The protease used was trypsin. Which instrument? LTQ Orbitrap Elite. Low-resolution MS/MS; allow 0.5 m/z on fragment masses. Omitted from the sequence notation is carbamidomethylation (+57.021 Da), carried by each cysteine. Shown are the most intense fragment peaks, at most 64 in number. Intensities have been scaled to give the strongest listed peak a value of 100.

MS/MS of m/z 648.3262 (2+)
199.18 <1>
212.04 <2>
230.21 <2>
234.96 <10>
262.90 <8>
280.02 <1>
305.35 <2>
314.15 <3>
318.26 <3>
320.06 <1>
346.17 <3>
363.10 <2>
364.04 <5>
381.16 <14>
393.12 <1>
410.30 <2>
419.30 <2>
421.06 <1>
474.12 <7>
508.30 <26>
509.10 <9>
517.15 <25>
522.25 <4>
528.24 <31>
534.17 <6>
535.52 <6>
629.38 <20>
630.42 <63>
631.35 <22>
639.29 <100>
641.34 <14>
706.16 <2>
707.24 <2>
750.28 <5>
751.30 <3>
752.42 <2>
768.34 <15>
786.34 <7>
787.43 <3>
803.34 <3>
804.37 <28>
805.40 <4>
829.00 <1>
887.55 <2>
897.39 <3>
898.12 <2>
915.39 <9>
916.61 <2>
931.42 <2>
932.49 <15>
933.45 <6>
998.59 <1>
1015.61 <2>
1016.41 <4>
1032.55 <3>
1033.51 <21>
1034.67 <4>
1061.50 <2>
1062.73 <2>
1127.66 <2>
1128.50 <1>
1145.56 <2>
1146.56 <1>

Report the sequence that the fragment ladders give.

With m/z 648.3262 and charge 2+, the precursor has a neutral mass of 1294.638 Da.

y ladder as read from the C-terminus, with water plus a proton (19.018) as the base:
y 381.16: +362.14 = an unread stretch
y 528.24: +147.08 = F
y 641.34: +113.10 = L/I
y 804.37: +163.03 = Y
y 932.49: +128.12 = K/Q
y 1033.51: +101.02 = T
MH+ exceeds the last y ion by 262.14, corresponding to a gap that fits D + F, or D + M(+15.99), or M + M, or V + Y (order open)

b fragments, read from the N-terminus, starting with one proton (1.007):
b2 262.90: +261.89 = a gap that fits D + F, or D + M(+15.99), or M + M, or V + Y (order open)
b3 364.04: +101.14 = T
b 768.34: +404.30 = an unread stretch
b 915.39: +147.05 = F
b 1016.41: +101.02 = T
b 1145.56: +129.15 = E
MH+ less water exceeds the last b ion by 132.07, corresponding to an unread stretch

Reading, N- to C-terminus: <gap 261.89>T(K/Q)YLFTE<gap 132.07> (unresolved stretches are given as masses). L stands for leucine or isoleucine, which have the same mass.

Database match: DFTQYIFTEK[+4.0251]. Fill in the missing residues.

- DF: calculated 262.095, observed 261.89
- K[+4.0251]: calculated 132.120, observed 132.07
Peptide mass: 1294.638 Da (calculated).

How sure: secure, 99%
Labelled peaks: y3 = 381.16, y4 = 528.24, y5 = 641.34, y6 = 804.37, y7 = 932.49, y8 = 1033.51, y8++ = 517.15, b2 = 262.90, b3 = 364.04, b6 = 768.34, b7 = 915.39, b8 = 1016.41, b9 = 1145.56, y3-H2O = 363.10, y6-H2O = 786.34, y8-H2O++ = 508.30, b3-H2O = 346.17, b4-H2O = 474.12, b6-H2O = 750.28, b7-H2O = 897.39, a2 = 234.96, precursor-H2O++ = 639.29, y6 13C = 805.40, y7 13C = 933.45, y8 13C = 1034.67, b9 13C = 1146.56